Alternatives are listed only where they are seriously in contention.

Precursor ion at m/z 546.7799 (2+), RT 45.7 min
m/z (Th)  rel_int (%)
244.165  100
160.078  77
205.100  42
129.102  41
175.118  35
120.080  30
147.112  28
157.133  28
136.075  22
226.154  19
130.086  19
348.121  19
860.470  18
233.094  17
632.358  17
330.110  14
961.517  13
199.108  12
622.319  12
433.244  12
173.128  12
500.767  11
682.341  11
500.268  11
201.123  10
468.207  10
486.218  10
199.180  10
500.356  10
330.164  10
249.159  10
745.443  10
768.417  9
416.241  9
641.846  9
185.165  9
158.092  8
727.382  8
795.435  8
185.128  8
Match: MTDLTSSIPK
Certainty: 0.99
Modified residues: none; Formula: C46H81N11O17S; Error: -7.3 ppm; Intensity explained: 48%; Backbone bonds with an ion: 6 of 9; Protein's organism: Mus musculus; Precursor neutral mass: 1091.545 Da; Order not shown by the fragments: T5-I8
Interpreted peaks: y1-H2O = 129.102, y1-NH3 = 130.086, y1 = 147.112, a2 = 205.100, y2-H2O = 226.154, b2 = 233.094, y2 = 244.165, b3-H2O = 330.110, internal TDL = 330.164, b3 = 348.121, y6 = 632.358, y7 = 745.443, y8 = 860.470, y9 = 961.517

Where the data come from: The sample analysed here came from Mus musculus. Sample conditions: material: male germ cells; fraction: fraction 3. Digestion enzyme: trypsin. Mass spectrometer: Q Exactive HF. Fragmentation method: HCD.